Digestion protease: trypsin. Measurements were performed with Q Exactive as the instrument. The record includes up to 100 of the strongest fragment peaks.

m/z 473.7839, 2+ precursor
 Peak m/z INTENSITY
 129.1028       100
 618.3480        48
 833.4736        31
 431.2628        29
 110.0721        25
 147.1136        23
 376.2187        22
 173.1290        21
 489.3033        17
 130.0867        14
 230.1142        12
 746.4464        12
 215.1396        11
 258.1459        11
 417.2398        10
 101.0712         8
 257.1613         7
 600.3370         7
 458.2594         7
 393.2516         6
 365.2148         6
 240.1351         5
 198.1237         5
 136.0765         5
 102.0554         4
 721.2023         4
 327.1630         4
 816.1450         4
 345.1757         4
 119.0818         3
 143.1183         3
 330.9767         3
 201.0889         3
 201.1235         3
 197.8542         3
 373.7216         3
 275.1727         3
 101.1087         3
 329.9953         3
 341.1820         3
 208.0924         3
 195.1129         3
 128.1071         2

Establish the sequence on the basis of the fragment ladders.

Precursor m/z = 473.7839, charge = 2+, neutral mass = 945.553 Da.

y ladder, starting at 19.018 for water plus a proton, read from the C-terminus:
y1 147.1136: +128.0958 = K
y2 275.1727: +128.0591 = Q
y3 376.2187: +101.0460 = T
y4 489.3033: +113.0846 = L/I
y5 618.3480: +129.0447 = E
y6 746.4464: +128.0984 = K
y7 833.4736: +87.0272 = S
Difference between MH+ and the last y ion: 113.09 = L/I

Starting from a proton (1.007), the b series reads from the N-terminus:
b2 201.1235: +200.1162 = a gap, perhaps L/I + S, or T + V
b4 458.2594: +257.1359 = a gap, perhaps A + W, or E + K, or R + T

We match the spectrum to ISKEITQK, calculated mass 945.549 Da. The masses do not tell L from I, so that choice is not read from the ladders.

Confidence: very high, 99%
Ions assigned: 147.1136 -> y1, 275.1727 -> y2, 376.2187 -> y3, 489.3033 -> y4, 618.3480 -> y5, 746.4464 -> y6, 373.7216 -> y6^2, 833.4736 -> y7, 417.2398 -> y7^2, 201.1235 -> b2, 458.2594 -> b4, 129.1028 -> y1-18, 130.0867 -> y1-17, 257.1613 -> y2-18, 258.1459 -> y2-17, 600.3370 -> y5-18, 365.2148 -> y6-17^2, 173.1290 -> a2, 215.1396 -> int IT, 230.1142 -> int TQ, 345.1757 -> int SKE, 101.0712 -> Q immonium, 101.1087 -> K immonium, 102.0554 -> E immonium